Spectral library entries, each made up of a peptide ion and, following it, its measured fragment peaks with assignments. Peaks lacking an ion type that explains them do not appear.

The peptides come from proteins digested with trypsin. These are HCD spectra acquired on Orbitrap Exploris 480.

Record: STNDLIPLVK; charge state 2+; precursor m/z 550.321
129.102 11 [y1-H2O];
130.086 11 [y1-NH3];
147.113 19 [y1];
161.092 45 [a2];
171.076 15 [b2-H2O];
183.150 9 [internal IP-CO];
189.087 26 [b2];
201.124 5 [internal DL-CO];
202.083 4 [internal ND-CO];
211.145 22 [internal IP];
216.099 3 [internal TN];
227.175 2 [internal LI];
228.171 3 [y2-H2O];
229.118 3 [internal DL];
230.078 16 [internal ND];
246.181 24 [y2];
285.119 2 [b3-H2O];
310.213 17 [internal PLV];
324.229 7 [internal LIP];
331.126 3 [internal TND];
343.161 19 [internal NDL];
359.264 3 [y3];
400.148 6 [b4-H2O];
418.157 8 [b4];
423.298 5 [internal IPLV];
437.316 2 [internal LIPL];
456.247 4 [internal NDLI];
456.318 100 [y4];
513.236 3 [b5-H2O];
569.404 31 [y5];
682.483 17 [y6];
797.516 18 [y7];
894.538 7 [y8-NH3];
911.555 24 [y8]
Reliability: 99%

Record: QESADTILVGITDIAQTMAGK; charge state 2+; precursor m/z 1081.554
204.134 11 [y2];
217.082 5 [internal ES];
230.113 11 [a2];
240.098 7 [b2-H2O];
241.081 8 [b2-NH3];
258.108 19 [b2];
274.103 8 [internal SAD];
275.171 14 [y3];
327.129 7 [b3-H2O];
328.114 8 [b3-NH3];
345.140 8 [b3];
375.151 6 [internal SADT];
398.164 7 [b4-H2O];
399.150 10 [b4-NH3];
406.212 8 [y4];
416.177 5 [b4];
507.259 22 [y5];
513.191 13 [b5-H2O];
514.180 9 [b5-NH3];
531.202 8 [b5];
614.240 17 [b6-H2O];
615.227 29 [b6-NH3];
632.248 10 [b6];
635.318 18 [y6];
706.355 28 [y7];
717.339 6 [a7];
727.327 15 [b7-H2O];
728.314 10 [b7-NH3];
745.336 13 [b7];
819.439 13 [y8];
840.409 14 [b8-H2O];
858.418 7 [b8];
934.457 11 [y9];
939.478 8 [b9-H2O];
1035.512 31 [y10];
1072.549 6 [precursor-H2O²⁺];
1073.038 9 [precursor-NH3²⁺];
1148.598 13 [y11];
1187.615 6 [y12-H2O];
1205.619 100 [y12];
1304.687 44 [y13];
1417.774 49 [y14];
1530.849 9 [y15];
1531.856 10 [y15+i];
1631.893 6 [y16]
Reliability: 99%